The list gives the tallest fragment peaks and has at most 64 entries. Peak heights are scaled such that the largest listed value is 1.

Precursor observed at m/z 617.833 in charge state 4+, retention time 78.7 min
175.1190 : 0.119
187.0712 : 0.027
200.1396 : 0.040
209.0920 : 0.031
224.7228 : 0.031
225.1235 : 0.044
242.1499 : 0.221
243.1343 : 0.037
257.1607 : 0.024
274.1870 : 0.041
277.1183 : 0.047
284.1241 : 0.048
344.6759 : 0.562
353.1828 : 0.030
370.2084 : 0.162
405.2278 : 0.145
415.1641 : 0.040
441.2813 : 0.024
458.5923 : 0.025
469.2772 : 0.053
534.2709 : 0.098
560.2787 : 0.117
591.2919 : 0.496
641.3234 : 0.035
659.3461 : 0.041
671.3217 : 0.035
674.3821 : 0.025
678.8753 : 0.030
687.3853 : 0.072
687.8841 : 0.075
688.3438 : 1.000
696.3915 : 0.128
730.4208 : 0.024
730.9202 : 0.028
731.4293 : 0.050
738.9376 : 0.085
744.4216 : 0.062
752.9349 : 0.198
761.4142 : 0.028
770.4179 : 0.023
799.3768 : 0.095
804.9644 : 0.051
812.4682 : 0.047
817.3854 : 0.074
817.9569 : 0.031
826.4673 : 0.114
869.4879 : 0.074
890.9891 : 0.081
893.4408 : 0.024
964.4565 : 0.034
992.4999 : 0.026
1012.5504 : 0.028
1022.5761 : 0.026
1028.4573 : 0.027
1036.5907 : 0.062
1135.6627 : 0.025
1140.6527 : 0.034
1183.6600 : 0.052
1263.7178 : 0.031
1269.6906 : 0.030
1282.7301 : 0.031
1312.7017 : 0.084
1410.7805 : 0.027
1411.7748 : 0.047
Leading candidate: LQQVGDKPRPK[Carbamyl]TLFEPGEMVR
P(correct): 75%
Next best: LQQVGDK[Carbamyl]PRPKTLFEPGEMVR 10%
Measured neutral mass: 2467.303 Da
Peak annotations (first sequence):
175.1190 : 0.119 y1
187.0712 : 0.027 internal-GE
200.1396 : 0.040 unknown
209.0920 : 0.031 unknown
224.7228 : 0.031 unknown
225.1235 : 0.044 b2-17
242.1499 : 0.221 b2
243.1343 : 0.037 unknown
257.1607 : 0.024 y2-17
274.1870 : 0.041 y2
277.1183 : 0.047 internal-FE
284.1241 : 0.048 internal-EPG
344.6759 : 0.562 y6^2
353.1828 : 0.030 b3-17
370.2084 : 0.162 b3
405.2278 : 0.145 y3
415.1641 : 0.040 internal-PGEM
441.2813 : 0.024 a4
458.5923 : 0.025 unknown
469.2772 : 0.053 b4
534.2709 : 0.098 y4
560.2787 : 0.117 unknown
591.2919 : 0.496 y5
641.3234 : 0.035 b6
659.3461 : 0.041 unknown
671.3217 : 0.035 y6-17
674.3821 : 0.025 unknown
678.8753 : 0.030 unknown
687.3853 : 0.072 b12-18^2
687.8841 : 0.075 b12-17^2
688.3438 : 1.000 y6
696.3915 : 0.128 b12^2
730.4208 : 0.024 unknown
730.9202 : 0.028 unknown
731.4293 : 0.050 unknown
738.9376 : 0.085 unknown
744.4216 : 0.062 b13-17^2
752.9349 : 0.198 b13^2
761.4142 : 0.028 unknown
770.4179 : 0.023 unknown
799.3768 : 0.095 y7-18
804.9644 : 0.051 unknown
812.4682 : 0.047 unknown
817.3854 : 0.074 y7
817.9569 : 0.031 b14-17^2
826.4673 : 0.114 b14^2
869.4879 : 0.074 unknown
890.9891 : 0.081 b15^2
893.4408 : 0.024 unknown
964.4565 : 0.034 y8
992.4999 : 0.026 unknown
1012.5504 : 0.028 unknown
1022.5761 : 0.026 b9
1028.4573 : 0.027 unknown
1036.5907 : 0.062 unknown
1135.6627 : 0.025 unknown
1140.6527 : 0.034 unknown
1183.6600 : 0.052 unknown
1263.7178 : 0.031 unknown
1269.6906 : 0.030 unknown
1282.7301 : 0.031 unknown
1312.7017 : 0.084 unknown
1410.7805 : 0.027 unknown
1411.7748 : 0.047 unknown

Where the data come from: The sample was digested using trypsin. These are HCD spectra acquired on Q Exactive HF.